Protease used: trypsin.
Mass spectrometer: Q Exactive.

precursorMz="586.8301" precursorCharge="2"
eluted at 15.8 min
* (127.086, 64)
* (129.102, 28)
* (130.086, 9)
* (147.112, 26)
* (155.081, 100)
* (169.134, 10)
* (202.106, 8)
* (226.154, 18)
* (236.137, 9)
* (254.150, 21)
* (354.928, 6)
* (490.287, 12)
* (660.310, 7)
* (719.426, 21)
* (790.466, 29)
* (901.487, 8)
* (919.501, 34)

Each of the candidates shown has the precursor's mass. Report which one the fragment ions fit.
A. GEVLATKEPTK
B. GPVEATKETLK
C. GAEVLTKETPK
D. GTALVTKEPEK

B

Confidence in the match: 99%
Labelled peaks: [(127.086, "a(2)"), (129.102, "y(1)-18"), (130.086, "y(1)-17"), (147.112, "y(1)"), (155.081, "b(2)"), (226.154, "a(3)"), (236.137, "b(3)-18"), (254.150, "b(3)"), (490.287, "y(4)"), (719.426, "y(6)"), (790.466, "y(7)"), (919.501, "y(8)")]